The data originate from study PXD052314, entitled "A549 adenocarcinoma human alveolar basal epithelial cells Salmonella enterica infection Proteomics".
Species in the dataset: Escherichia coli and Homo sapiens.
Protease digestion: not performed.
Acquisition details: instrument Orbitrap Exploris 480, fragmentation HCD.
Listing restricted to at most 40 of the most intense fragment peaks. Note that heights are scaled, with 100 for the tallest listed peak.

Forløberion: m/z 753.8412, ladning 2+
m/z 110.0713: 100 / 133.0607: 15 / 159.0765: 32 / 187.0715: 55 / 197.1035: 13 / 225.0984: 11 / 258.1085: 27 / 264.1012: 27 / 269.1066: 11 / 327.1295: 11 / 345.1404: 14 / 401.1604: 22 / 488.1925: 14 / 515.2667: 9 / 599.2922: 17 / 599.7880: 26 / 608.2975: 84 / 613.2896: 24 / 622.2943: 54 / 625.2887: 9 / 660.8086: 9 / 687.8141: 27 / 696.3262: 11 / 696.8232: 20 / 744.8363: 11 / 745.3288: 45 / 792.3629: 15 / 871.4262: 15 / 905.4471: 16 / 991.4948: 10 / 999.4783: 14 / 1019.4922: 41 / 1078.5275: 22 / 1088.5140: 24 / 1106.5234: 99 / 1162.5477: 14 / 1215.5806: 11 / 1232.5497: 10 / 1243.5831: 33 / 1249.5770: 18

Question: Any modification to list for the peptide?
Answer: Negative.

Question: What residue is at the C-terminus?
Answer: Asparagine [N].

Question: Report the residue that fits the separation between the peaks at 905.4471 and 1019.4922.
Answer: Between the peaks lies a gap of 114.0451, matching asparagine (N), for which the residue mass is 114.0429.

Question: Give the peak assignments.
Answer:
y1	133.06
y2	264.10
y3	401.16
y4	488.19
y7	871.43
y8	999.48
y9	1162.55
y10	1249.58
y10^2+	625.29
y11^2+	660.81
y12^2+	696.33
b2	187.07
b3	258.11
b4	345.14
b7	792.36
b8	905.45
b9	1019.49
b10	1106.52
b11	1243.58
b11^2+	622.29
b12^2+	687.81
y10-17	1232.55
b4-18	327.13
b10-18	1088.51
b11-18^2+	613.29
a2	159.08
a9	991.49
a10	1078.53
a11	1215.58
precursor-18^2+	744.84
precursor-17^2+	745.33
internal-SH-28	197.10
internal-SH	225.10
internal-HM	269.11
immonium H	110.07

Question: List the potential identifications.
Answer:
1. DAASYQRLNSHMN - 99%